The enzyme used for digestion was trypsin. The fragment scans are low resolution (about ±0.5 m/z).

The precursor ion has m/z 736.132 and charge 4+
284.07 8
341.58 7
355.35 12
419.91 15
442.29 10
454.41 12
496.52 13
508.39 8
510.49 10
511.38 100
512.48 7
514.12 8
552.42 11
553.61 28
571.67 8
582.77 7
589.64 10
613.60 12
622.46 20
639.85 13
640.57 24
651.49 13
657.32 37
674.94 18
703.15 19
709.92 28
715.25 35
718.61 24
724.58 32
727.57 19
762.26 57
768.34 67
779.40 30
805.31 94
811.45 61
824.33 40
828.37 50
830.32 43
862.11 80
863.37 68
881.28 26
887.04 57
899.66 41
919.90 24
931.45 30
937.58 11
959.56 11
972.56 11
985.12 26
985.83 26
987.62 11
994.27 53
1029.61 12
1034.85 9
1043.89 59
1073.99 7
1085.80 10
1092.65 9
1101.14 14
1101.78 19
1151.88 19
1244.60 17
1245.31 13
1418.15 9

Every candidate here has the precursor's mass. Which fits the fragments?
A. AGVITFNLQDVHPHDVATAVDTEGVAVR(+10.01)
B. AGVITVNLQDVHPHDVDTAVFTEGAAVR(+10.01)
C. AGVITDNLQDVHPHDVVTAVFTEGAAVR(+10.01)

AGVITFNLQDVHPHDVATAVDTEGVAVR(+10.01), listed as A. b and y ions matched to peaks: 23 for A, 9 for B and 9 for C.

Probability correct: 99%
Peak labels: y2 (284.07); y3 (355.35); b5 (442.29); y4 (454.41); y5 (511.38); y5 isotope (512.48); y10++ (514.12); y6 or y13-H2O++ (640.57); b22+++ (768.34); b23+++ (811.45); y16++ (824.33); b24+++ (830.32); b25+++ or b16-H2O++ (863.37); b26+++ (887.04); b27+++ (919.90); y9-H2O (937.58); b19-H2O++ (985.12); b19++ (994.27); b20++ (1043.89); b21++ (1101.14); b22++ (1151.88); b24++ (1244.60)